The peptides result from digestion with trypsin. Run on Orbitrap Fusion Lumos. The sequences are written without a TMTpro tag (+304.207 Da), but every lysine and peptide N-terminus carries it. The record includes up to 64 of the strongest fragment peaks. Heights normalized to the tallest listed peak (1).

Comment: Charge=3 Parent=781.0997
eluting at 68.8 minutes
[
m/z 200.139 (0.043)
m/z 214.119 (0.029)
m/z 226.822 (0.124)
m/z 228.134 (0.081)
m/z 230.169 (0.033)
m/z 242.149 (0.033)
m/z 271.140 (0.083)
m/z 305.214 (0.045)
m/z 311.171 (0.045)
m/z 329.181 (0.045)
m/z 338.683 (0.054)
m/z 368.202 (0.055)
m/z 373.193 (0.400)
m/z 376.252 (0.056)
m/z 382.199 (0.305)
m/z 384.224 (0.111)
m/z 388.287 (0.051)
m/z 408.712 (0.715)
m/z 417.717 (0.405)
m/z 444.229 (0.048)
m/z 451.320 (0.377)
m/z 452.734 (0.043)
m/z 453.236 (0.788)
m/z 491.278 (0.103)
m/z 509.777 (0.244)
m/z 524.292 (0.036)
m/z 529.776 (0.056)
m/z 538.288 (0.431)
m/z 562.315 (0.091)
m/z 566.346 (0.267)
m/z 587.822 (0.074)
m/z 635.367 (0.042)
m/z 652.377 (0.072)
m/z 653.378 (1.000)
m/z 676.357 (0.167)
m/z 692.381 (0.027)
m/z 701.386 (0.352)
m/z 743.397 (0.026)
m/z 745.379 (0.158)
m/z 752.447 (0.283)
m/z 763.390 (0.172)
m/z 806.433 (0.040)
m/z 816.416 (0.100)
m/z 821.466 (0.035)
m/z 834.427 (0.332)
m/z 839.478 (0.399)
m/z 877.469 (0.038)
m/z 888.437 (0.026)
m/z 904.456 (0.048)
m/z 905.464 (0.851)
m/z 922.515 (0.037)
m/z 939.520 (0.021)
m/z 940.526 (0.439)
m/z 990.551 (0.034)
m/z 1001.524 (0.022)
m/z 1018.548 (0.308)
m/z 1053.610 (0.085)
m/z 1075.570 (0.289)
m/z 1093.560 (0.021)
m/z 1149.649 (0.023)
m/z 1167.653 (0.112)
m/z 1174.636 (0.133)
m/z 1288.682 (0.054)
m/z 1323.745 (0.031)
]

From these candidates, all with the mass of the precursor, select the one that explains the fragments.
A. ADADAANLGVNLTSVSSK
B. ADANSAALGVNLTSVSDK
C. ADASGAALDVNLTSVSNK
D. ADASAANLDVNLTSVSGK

ADANSAALGVNLTSVSDK, option B. Matching the b and y ions to the spectrum gives 4 for A, 20 for B, 4 for C and 7 for D.

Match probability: 99%
Peak annotations: 200.14 internal-NL-CO, 214.12 internal-VN, 228.13 internal-NL, 242.15 internal-ALG, 271.14 internal-GVN, 305.21 intact tag, 311.17 internal-NLT-H2O, 329.18 internal-NLT, 376.25 b1, 384.22 internal-LGVN, 451.32 y1, 491.28 b2, 562.32 b3, 566.35 y2, 635.37 y3-H2O, 653.38 y3, 676.36 b4, 745.38 b5-H2O, 752.45 y4, 763.39 b5, 806.43 a6, 816.42 b6-H2O, 821.47 y5-H2O, 834.43 b6, 839.48 y5, 877.47 a7, 888.44 b7-NH3, 905.46 b7, 922.52 y6-H2O, 940.53 y6, 990.55 a8, 1001.52 b8-NH3, 1018.55 b8, 1053.61 y7, 1075.57 b9, 1149.65 y8-H2O, 1167.65 y8, 1174.64 b10, 1288.68 b11, 1323.75 y10